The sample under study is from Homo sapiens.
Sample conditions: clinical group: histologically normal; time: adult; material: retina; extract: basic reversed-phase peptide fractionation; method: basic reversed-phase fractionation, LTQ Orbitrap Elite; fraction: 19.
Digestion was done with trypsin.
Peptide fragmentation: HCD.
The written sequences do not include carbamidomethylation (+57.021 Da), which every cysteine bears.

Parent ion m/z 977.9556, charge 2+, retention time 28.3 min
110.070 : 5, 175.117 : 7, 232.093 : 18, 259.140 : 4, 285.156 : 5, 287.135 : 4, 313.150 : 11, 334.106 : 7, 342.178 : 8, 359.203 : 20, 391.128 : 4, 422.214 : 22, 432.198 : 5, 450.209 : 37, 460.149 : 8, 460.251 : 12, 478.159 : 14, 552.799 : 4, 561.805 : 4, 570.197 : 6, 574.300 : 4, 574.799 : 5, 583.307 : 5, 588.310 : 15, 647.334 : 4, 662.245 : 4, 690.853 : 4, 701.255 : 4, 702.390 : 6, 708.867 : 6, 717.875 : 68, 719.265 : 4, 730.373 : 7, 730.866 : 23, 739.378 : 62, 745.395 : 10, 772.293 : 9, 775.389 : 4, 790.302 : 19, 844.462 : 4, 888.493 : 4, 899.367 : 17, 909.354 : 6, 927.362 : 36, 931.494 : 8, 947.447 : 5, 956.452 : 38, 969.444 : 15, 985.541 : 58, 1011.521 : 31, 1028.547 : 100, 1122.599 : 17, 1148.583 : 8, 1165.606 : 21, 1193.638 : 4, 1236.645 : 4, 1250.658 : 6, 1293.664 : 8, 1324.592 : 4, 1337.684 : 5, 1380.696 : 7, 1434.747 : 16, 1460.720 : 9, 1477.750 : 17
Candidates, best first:
* SGSMDPSGAHPSVRQ(deam)TPSR, tentative
* SGSMDPSGAHPSVR(cit)QTPSR, doubtful
Localization is not certain.
Protein match: KH domain-containing, RNA-binding, signal transduction-associated protein 1 (KHDRBS1, Q07666)
Measured neutral mass: 1953.897 Da
Interpreted peaks (best match):
m/z 110.070: immonium H
m/z 175.117: y1
m/z 232.093: b3
m/z 313.150: int(PSGA)
m/z 334.106: int(SMD)
m/z 342.178: y3-NH3
m/z 359.203: y3
m/z 391.128: int(GSMD)
m/z 450.209: int(PSGAH)
m/z 460.149: b5-H2O
m/z 460.251: y4
m/z 478.159: b5
m/z 574.300: y10-H2O²⁺
m/z 574.799: y10-NH3²⁺
m/z 583.307: y10²⁺
m/z 647.334: y12²⁺
m/z 662.245: b7
m/z 690.853: y13²⁺
m/z 701.255: b8-H2O
m/z 719.265: b8
m/z 730.373: y14-H2O²⁺
m/z 730.866: y14-NH3²⁺
m/z 739.378: y14²⁺
m/z 745.395: y6
m/z 772.293: b9-H2O
m/z 790.302: b9
m/z 844.462: y7
m/z 899.367: a10
m/z 909.354: b10-H2O
m/z 927.362: b10
m/z 931.494: y8
m/z 969.444: precursor-NH3²⁺
m/z 1011.521: y9-NH3
m/z 1028.547: y9
m/z 1148.583: y10-NH3
m/z 1165.606: y10
m/z 1236.645: y11
m/z 1293.664: y12
m/z 1380.696: y13
m/z 1460.720: y14-NH3
m/z 1477.750: y14